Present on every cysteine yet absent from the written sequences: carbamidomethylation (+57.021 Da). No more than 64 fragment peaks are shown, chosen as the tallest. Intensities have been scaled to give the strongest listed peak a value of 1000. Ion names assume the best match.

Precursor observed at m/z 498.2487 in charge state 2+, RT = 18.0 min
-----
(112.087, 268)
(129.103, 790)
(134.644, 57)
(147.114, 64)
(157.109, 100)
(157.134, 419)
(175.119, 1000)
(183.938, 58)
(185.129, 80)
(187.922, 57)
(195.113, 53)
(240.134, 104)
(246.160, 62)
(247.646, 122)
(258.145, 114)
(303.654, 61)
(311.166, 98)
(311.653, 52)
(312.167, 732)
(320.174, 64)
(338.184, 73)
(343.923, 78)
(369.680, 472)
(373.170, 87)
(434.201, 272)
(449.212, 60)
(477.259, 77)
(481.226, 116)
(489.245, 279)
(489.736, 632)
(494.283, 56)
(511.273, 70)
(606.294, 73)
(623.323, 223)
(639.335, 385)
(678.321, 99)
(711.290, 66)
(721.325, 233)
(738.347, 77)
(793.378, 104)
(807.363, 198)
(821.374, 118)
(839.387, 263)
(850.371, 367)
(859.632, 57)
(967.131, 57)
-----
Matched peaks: 175.119: y1 +R, 494.283: y3 +YR, 623.323: y4 +E, 312.167: y4(2+), 738.347: y5 +D, 369.680: y5(2+), 434.201: y6(2+) +E, 258.145: b2 +KE, 373.170: b3 +D, 821.374: b6 +EYR, 157.109: y1-H2O, 477.259: y3-NH3, 606.294: y4-NH3, 303.654: y4-NH3(2+), 721.325: y5-NH3, 850.371: y6-NH3, 240.134: b2-H2O, 793.378: a6, 489.245: precursor-H2O(2+), 489.736: precursor-NH3(2+), 320.174: YR internal, 449.212: EYR internal, 112.087: Imm-R-NH3
Assignment: KEDEYRR, probability 98%
Precursor error: -0.4 ppm; Bonds covered: 5 of 6; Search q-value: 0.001; Source protein: Na(+)/dicarboxylate cotransporter 3 (SLC13A3, Q8WWT9); Organism: Homo sapiens; Precursor neutral mass: 994.483 Da; Order not shown by the fragments: Y5-R6

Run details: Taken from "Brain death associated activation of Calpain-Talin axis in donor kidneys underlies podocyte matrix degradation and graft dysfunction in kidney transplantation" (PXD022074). organism=Homo sapiens. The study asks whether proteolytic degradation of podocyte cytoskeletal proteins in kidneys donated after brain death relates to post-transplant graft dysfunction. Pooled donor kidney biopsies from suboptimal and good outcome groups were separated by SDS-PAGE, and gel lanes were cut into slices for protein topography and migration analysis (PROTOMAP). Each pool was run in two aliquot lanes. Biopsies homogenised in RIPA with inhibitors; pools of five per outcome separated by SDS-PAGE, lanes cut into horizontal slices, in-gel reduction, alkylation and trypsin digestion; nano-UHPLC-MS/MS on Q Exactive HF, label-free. Conditions of this sample: run type: fraction series; material: kidney cortex biopsy, pooled; fraction: gel slice 10. The proteins underwent trypsin digestion. Which instrument? Q Exactive HF.